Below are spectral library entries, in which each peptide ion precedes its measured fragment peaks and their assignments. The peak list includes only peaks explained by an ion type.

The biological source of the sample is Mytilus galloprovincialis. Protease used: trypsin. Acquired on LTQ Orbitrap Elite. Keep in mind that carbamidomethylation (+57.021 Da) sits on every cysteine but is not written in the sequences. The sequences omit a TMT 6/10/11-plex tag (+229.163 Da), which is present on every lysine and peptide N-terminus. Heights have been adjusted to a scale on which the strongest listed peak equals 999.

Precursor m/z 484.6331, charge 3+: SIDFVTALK
120.0806; 262 "Imm-F"
201.1224; 17 "int VT"
230.1698; 166 "whole tag"
317.2013; 91 "b_1"
376.2753; 327 "y_1"
402.2917; 28 "a_2"
430.2863; 93 "b_2"
489.3589; 364 "y_2"
545.3127; 999 "b_3"
560.3962; 113 "y_3"
661.4445; 133 "y_4"
664.3857; 164 "a_4"
692.3812; 501 "b_4"
763.4528; 27 "a_5"
791.4458; 68 "b_5"
874.4894; 98 "b_6-H2O"
892.4910; 27 "b_6"
Probability: 99%